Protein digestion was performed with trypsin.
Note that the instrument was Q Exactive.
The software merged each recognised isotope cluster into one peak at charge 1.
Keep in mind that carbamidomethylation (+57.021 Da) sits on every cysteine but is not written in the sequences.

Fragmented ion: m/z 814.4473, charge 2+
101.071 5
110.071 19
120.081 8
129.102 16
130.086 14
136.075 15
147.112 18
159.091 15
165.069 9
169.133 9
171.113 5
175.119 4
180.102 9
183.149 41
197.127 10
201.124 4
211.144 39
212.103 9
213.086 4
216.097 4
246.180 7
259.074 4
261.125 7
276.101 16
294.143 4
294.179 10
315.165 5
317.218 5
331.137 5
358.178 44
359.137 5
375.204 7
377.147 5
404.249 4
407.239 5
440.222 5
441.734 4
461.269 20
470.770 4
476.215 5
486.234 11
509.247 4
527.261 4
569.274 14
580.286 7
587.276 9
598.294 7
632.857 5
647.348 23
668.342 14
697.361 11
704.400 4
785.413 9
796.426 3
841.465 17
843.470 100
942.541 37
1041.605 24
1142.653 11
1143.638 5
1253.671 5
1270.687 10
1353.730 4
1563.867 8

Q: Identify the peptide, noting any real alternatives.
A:
* PLM(ox)QTVVPVWGSAVK [99%]

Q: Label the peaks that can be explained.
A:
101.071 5 immonium Q
110.071 19 ?
120.081 8 ?
129.102 16 y1-18
130.086 14 y1-17
136.075 15 ?
147.112 18 y1
159.091 15 immonium W
165.069 9 ?
169.133 9 int VP-28
171.113 5 int AV
175.119 4 ?
180.102 9 ?
183.149 41 a2
197.127 10 int VP
201.124 4 int TV
211.144 39 b2
212.103 9 ?
213.086 4 ?
216.097 4 int GSA
246.180 7 y2
259.074 4 ?
261.125 7 int LM(ox)
276.101 16 int M(ox)Q
294.143 4 ?
294.179 10 b3-64
315.165 5 int GSAV
317.218 5 y3
331.137 5 int WGS
358.178 44 b3
359.137 5 int M(ox)QT-18
375.204 7 ?
377.147 5 int M(ox)QT
404.249 4 y4
407.239 5 ?
440.222 5 ?
441.734 4 ?
461.269 20 y5
470.770 4 ?
476.215 5 int M(ox)QTV
486.234 11 b4
509.247 4 ?
527.261 4 int PVWGS
569.274 14 b5-18
580.286 7 ?
587.276 9 ?
598.294 7 int PVWGSA
632.857 5 ?
647.348 23 y6
668.342 14 b6-18
697.361 11 ?
704.400 4 ?
785.413 9 b7
796.426 3 ?
841.465 17 ?
843.470 100 y8
942.541 37 y9
1041.605 24 y10
1142.653 11 y11
1143.638 5 ?
1253.671 5 ?
1270.687 10 ?
1353.730 4 ?
1563.867 8 ?

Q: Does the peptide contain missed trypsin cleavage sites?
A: None present.

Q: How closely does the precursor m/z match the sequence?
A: The m/z calculates to 814.4475, so the error is -0.2 ppm.